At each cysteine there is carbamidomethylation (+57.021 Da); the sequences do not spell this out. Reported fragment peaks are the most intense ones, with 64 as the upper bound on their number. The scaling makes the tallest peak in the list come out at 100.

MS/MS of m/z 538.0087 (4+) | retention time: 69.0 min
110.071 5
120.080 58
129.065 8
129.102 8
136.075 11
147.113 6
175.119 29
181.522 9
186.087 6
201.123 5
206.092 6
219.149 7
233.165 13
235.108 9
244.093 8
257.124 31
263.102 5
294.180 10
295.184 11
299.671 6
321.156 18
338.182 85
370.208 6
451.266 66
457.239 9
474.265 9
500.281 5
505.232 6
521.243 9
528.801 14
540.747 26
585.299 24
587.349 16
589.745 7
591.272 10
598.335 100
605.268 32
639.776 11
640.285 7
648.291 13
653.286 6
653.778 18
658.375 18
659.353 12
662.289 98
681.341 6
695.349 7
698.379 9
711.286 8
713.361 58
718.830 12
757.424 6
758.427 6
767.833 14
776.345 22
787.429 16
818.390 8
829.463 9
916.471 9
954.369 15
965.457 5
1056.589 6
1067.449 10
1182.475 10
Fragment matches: 598.335 = y4, 662.289 = b12^2+, 338.182 = y2, 451.266 = y3, 713.361 = y5, 120.080 = imm. F, 605.268 = b11^2+, 257.124 = b3, 175.119 = y1, 540.747 = b10^2+, 776.345 = b14^2+, 321.156 = y2-NH3, 653.778 = b12-NH3^2+, 767.833 = b14-NH3^2+, 718.830 = b13^2+, 136.075 = imm. Y, 235.108 = int(FD-CO), 457.239 = b5, 818.390 = b8, 129.065 = b2, 244.093 = int(EN), 695.349 = y5-H2O, 370.208 = b4, 653.286 = b12-H2O^2+, 186.087 = int(GQ), 299.671 = y4^2+, 965.457 = b9, 110.071 = imm. H, 263.102 = int(FD), 201.123 = int(LS)
Likeliest peptide: AGQLSSHHFDENLDFIYR
Assignment confidence: 99%
Modified residues: none
Molecular formula: C96H137N27O30
Calculated mass: 2148.0025 Da
Intensity explained: 69%
Backbone bonds with an ion: 14 of 17
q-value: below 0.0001
From protein: non-specific serine/threonine protein kinase (TGME49_313180, S8GC60)
Measured neutral mass: 2148.006 Da

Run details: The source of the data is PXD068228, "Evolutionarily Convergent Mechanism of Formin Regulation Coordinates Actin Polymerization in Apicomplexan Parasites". Species of origin: Toxoplasma gondii ME49. Experimental condition: strain: ME49; extract: in-gel tryptic digest. Peptides were produced with trypsin as the protease. Data acquired on Orbitrap Eclipse.